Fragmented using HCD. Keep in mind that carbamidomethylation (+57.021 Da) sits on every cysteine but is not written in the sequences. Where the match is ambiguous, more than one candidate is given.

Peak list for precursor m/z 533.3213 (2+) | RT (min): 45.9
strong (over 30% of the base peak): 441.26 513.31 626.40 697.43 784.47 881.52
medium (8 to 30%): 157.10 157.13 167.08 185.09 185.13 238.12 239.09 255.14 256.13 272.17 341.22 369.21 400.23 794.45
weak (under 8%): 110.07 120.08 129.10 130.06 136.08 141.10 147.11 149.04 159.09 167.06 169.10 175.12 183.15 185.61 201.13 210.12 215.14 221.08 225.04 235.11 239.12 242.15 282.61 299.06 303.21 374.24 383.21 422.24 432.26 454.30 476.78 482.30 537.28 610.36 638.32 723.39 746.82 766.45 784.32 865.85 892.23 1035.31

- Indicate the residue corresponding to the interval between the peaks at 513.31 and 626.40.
  Here the gap is 113.09, a match for leucine or isoleucine (L/I) with its residue mass of 113.08.

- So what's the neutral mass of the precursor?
  In daltons, 1064.628, from (m/z − 1.00728) × 2.

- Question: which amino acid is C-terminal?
  R, arginine.

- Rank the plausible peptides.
  LAPSAILQPR
Conf.: very strong, 99%

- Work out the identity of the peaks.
  175.12  y1
272.17  y2
400.23  y3
513.31  y4
626.40  y5
697.43  y6
784.47  y7
881.52  y8
441.26  y8(2+)
476.78  y9(2+)
185.13  b2
369.21  b4
255.14  y2-NH3
383.21  y3-NH3
766.45  y7-H2O
432.26  y8-H2O(2+)
422.24  b5-H2O
157.13  a2
341.22  a4
141.10  internal-AP-CO
157.10  internal-PS-CO
167.08  internal-PS-H2O
169.10  internal-AP
185.09  internal-PS
238.12  internal-APS-H2O
242.15  internal-LQ
256.13  internal-APS
482.30  internal-PSAIL
610.36  internal-PSAILQ

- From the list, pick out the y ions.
  y1, y2, y3, y4, y5, y6, y7, y8 and y9.

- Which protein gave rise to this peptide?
  von Willebrand factor C and EGF domain-containing protein (VWCE, Q96DN2), residues 269 to 278.

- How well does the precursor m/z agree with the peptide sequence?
  Error -5.8 ppm vs. calculated m/z 533.3244.